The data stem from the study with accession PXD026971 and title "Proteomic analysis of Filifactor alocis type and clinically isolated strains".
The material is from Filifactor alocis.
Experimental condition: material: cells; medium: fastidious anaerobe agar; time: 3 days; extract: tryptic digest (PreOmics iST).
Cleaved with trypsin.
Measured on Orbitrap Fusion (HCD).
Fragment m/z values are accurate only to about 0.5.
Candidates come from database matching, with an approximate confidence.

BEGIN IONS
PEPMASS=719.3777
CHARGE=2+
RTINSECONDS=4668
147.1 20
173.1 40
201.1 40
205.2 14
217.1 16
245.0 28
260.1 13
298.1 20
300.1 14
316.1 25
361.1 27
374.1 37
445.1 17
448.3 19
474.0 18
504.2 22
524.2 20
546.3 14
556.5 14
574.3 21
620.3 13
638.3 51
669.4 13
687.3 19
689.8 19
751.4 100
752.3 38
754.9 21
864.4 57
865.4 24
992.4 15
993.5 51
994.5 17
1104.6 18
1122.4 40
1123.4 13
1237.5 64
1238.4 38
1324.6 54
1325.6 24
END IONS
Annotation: 751.4 -> y6 | 1237.5 -> y10 | 864.4 -> y7 | 1324.6 -> y11 | 638.3 -> y5 | 993.5 -> y8 | 173.1 -> a2 | 201.1 -> b2 | 1122.4 -> y9 | 1238.4 -> y10 iso1 | 752.3 -> y6 iso1 | 361.1 -> y3 | 316.1 -> b3 | 1325.6 -> y11 iso1 | 865.4 -> y7 iso1 | 574.3 -> b5 | 524.2 -> y4 | 298.1 -> b3-H2O | 147.1 -> y1 | 687.3 -> b6 | 1104.6 -> y9-H2O | 445.1 -> b4 | 994.5 -> y8 iso1 | 546.3 -> a5 | 1123.4 -> y9 iso1 | 620.3 -> y5-H2O | 260.1 -> y2
Best candidate: LSDEEILNYTLK, 99%
PTMs: none; Elemental formula: C64H104N14O23; Intensity explained: 78%; Backbone bonds with an ion: 11 of 11; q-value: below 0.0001; Observed mass: 1436.741 Da